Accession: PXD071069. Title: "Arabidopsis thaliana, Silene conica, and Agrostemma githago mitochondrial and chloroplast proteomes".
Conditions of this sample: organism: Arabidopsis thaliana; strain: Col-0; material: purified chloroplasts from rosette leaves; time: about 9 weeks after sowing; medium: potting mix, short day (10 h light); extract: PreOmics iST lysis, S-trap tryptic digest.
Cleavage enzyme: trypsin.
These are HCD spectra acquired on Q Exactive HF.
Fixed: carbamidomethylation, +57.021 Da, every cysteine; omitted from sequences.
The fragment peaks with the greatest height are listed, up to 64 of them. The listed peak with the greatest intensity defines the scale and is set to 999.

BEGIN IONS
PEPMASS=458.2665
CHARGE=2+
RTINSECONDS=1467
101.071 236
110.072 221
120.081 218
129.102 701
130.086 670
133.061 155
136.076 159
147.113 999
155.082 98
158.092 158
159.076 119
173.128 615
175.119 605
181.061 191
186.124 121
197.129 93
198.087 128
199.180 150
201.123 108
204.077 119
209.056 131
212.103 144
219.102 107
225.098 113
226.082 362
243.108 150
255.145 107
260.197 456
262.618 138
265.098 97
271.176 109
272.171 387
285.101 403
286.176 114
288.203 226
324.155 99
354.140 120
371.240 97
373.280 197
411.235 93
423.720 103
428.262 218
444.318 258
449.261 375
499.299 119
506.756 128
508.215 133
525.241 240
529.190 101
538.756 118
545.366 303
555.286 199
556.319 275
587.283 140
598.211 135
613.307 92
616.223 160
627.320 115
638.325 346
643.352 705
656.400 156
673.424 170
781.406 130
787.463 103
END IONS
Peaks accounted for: 147.113 y1; 129.102 y1-H2O; 130.086 y1-NH3; 260.197 y2; 449.261 parent-H2O^2; 226.082 b2-NH3; 638.325 b6-H2O; 545.366 y5; 444.318 y4; 525.241 b5-H2O; 101.071 a1; 373.280 y3; 673.424 y6; 656.400 y6-NH3; 243.108 b2; 354.140 b3-NH3; 286.176 internal TAL; 225.098 b2-H2O; 787.463 y7
Likeliest peptide: QNQTALLK, probability 99%
PTMs: none
Chemical formula: C39H70N12O13
Precursor error: -0.1 ppm
Bonds covered: 7 of 7
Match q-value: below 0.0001